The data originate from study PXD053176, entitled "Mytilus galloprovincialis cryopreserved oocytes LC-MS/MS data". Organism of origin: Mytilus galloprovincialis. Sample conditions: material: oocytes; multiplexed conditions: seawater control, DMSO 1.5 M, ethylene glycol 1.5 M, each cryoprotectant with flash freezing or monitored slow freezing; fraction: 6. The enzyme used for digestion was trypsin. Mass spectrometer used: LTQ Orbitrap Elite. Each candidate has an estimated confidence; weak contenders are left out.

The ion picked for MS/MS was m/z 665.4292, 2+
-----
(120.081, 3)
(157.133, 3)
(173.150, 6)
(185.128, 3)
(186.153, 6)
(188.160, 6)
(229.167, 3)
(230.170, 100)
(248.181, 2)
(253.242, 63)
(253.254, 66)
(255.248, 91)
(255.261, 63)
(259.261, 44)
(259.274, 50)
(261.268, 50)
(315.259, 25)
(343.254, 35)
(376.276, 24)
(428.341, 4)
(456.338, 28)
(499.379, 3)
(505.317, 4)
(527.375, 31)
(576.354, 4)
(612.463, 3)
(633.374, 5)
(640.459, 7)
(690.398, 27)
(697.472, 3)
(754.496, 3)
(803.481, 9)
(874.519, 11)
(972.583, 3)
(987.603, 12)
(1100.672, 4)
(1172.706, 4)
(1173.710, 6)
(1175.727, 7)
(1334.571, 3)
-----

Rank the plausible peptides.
{"(tmt)-ILAIGGAEK(tmt)": 0.99}

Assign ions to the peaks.
230.170 -> tag ion; 315.259 -> a1; 343.254 -> b1; 376.276 -> y1; 428.341 -> a2; 456.338 -> b2; 499.379 -> a3; 505.317 -> y2; 527.375 -> b3; 576.354 -> y3; 612.463 -> a4; 633.374 -> y4; 640.459 -> b4; 690.398 -> y5; 754.496 -> b6; 803.481 -> y6; 874.519 -> y7; 987.603 -> y8